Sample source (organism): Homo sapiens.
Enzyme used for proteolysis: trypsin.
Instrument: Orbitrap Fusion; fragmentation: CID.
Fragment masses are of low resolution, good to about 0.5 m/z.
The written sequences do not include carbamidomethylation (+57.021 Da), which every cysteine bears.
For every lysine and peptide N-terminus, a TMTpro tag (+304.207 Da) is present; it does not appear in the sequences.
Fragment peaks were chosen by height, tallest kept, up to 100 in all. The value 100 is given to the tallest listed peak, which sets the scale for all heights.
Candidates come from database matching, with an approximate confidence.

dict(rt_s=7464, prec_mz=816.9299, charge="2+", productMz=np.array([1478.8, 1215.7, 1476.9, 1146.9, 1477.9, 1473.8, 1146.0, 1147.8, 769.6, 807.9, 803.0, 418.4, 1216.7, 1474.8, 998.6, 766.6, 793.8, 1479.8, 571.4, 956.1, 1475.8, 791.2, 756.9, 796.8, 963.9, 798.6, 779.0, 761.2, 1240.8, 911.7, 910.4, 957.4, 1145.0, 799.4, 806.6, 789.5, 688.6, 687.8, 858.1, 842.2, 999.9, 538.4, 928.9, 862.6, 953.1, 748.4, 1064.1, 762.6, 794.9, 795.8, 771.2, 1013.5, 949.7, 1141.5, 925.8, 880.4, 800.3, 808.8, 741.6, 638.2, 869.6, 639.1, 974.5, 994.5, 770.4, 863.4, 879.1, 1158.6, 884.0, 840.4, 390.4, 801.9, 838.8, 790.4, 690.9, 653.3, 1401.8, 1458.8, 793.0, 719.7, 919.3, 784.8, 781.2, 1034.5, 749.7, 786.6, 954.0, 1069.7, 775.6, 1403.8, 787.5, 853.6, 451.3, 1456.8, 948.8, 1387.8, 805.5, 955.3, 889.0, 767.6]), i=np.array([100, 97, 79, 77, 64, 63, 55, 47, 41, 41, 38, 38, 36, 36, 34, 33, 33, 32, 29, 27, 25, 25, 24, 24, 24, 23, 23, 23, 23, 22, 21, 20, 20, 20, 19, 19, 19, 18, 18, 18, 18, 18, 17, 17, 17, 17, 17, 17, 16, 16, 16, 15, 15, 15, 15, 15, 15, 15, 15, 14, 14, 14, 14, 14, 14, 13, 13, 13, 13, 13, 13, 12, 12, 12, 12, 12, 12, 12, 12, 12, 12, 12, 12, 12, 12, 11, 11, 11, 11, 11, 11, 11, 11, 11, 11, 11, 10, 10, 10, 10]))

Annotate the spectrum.
840.4 [y_7], 911.7 [y_8 +A], 998.6 [y_9 +S], 1158.6 [y_10 +C], 1215.7 [y_11 +G], 418.4 [b_1 +L], 793.8 [b_5], 880.4 [b_6 +S], 994.5 [b_7 +N], 1240.8 [b_9 +FV], 1387.8 [b_10 +F], 1458.8 [b_11 +A], 775.6 [b_5-H2O], 390.4 [a_1], 1141.5 [b_8 or y_10-NH3], 807.9 [parent-H2O²⁺], 794.9 [b_5 isotope], 1216.7 [y_11 isotope]

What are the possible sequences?
LGCSASNFVFAR, near certain

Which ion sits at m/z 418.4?
Identity of m/z 418.4: b_1 - the first residue (L), charge 1+.

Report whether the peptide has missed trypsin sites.
No missed cleavages.

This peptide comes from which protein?
Insulin-like growth factor 1 receptor (IGF1R, P08069), residues 813 to 824.